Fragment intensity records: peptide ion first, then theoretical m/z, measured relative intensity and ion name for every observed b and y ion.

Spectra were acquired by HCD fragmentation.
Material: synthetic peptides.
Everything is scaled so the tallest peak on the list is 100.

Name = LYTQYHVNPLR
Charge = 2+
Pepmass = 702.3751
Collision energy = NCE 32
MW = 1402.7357
MZ        I %       annotation
175.119   26        y1
277.155   38        b2
288.203   1         y2
368.217   21        y6^2
378.202   9         b3
385.256   31        y3
449.748   18        y7^2
499.299   48        y4
506.261   6         b4
510.251   1         b8^2
513.778   7         y8^2
564.301   58        y9^2
598.367   55        y5
645.833   26        y10^2
669.324   5         b5
735.426   100       y6
806.383   10        b6
898.489   78        y7
905.452   8         b7
1019.495  7         b8
1026.548  32        y8
1116.547  1         b9
1127.596  63        y9
1290.659  6         y10

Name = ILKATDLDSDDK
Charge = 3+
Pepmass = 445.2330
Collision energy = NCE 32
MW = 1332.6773
MZ        I %       annotation
147.113   33        y1
227.175   12        b2
232.603   2         y4^2
262.140   99        y2
290.116   1         y5^2
321.695   7         b6^2
346.659   1         y6^2
355.270   4         b3
377.167   23        y3
426.307   11        b4
464.199   81        y4
527.355   4         b5
554.262   31        y10^2
579.226   100       y5
610.804   10        y11^2
642.382   43        b6
692.310   24        y6
755.466   2         b7
807.337   12        y7
908.384   21        y8
979.421   50        y9
1107.516  2         y10

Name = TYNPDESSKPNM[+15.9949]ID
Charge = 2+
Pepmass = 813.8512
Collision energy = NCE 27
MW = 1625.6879
MZ        I %       annotation
247.129   7         y2
265.118   66        b2
379.161   39        b3
394.164   3         y3
476.214   1         b4
591.241   2         b5
605.260   34        y5
624.774   52        y11^2
681.796   55        y12^2
690.790   6         b12^2
720.284   6         b6
733.355   14        y6
747.332   5         b13^2
807.316   2         b7
820.387   14        y7
894.348   2         b8
907.419   24        y8
1036.462  13        y9
1151.489  11        y10
1248.541  100       y11
1362.584  21        y12

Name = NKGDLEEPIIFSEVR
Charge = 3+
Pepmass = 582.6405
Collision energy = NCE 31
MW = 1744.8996
MZ        I %       annotation
175.119   7         y1
243.145   5         b2
274.187   17        y2
319.169   4         y5^2
329.164   3         b6^2
375.711   3         y6^2
393.685   6         b7^2
403.230   7         y3
415.194   7         b4
442.211   12        b8^2
480.779   21        y8^2
490.262   43        y4
498.753   2         b9^2
528.278   12        b5
637.330   100       y5
657.320   21        b6
750.414   88        y6
786.363   57        b7
863.499   13        y7
883.416   3         b8
960.551   19        y8
996.500   26        b9
1089.594  1         y9
1109.584  4         b10

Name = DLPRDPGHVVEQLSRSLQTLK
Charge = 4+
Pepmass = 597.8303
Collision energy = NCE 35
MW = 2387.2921
MZ        I %       annotation
147.113   30        y1
229.118   9         b2
260.197   10        y2
361.245   6         y3
444.720   44        b8^2
482.272   17        b4
489.303   2         y4
494.254   16        b9^2
543.788   5         b10^2
546.649   34        y14^3
565.656   10        y15^3
567.301   1         b15^3
587.351   7         y10^2
596.311   4         b16^3
597.299   100       b5
598.007   91        y16^3
608.309   5         b11^2
636.350   3         y17^3
651.872   13        y11^2
672.339   3         b12^2
676.692   6         b18^3
701.407   44        y12^2
710.375   3         b19^3
720.734   23        y19^3
750.941   29        y13^2
758.429   3         y20^3
819.470   3         y14^2
847.981   3         y15^2
888.432   4         b8
896.507   1         y16^2
950.505   1         b17^2
1014.535  1         b18^2
1065.059  1         b19^2

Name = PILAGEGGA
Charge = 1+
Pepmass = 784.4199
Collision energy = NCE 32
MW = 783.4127
MZ        I %       annotation
204.098   13        y3
211.144   100       b2
324.228   78        b3
333.140   6         y4
390.162   15        y5
395.265   37        b4
452.287   11        b5
461.199   24        y6
574.283   28        y7
581.329   24        b6